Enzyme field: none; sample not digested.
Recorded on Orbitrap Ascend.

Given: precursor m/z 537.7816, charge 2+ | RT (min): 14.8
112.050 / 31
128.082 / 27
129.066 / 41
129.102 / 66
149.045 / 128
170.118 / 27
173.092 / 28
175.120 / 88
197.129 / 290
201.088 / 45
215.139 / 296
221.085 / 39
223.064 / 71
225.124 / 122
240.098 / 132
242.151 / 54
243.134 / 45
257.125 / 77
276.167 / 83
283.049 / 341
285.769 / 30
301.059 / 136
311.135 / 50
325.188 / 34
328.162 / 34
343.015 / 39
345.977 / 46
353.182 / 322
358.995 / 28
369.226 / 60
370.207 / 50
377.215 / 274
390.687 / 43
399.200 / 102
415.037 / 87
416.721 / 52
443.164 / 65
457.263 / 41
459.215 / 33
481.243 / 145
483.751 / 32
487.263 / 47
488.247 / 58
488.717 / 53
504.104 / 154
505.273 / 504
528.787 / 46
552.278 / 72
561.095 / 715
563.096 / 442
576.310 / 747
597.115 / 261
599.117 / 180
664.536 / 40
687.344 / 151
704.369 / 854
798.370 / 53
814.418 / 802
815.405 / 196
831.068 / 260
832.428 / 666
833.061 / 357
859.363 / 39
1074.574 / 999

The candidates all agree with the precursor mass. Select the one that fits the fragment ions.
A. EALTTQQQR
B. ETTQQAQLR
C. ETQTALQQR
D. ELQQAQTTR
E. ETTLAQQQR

Answer: D
Number of matched b and y ions: 2 for A, 1 for B, 1 for C, 9 for D and 1 for E.

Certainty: 0.99
Peak labels:
704.37	y6
814.42	y7-H2O
576.31	y5
832.43	y7
505.27	y4
353.18	b3-H2O
215.14	a2
377.22	y3
815.41	y7-NH3
687.34	y6-NH3
481.24	b4-H2O
225.12	b2-H2O
175.12	y1
276.17	y2
257.13	internal-QQ
552.28	b5-H2O
488.25	y4-NH3
242.15	internal-LQ
416.72	y7^2+
370.21	internal-LQQ
487.26	y4-H2O
243.13	b2
328.16	internal-QQA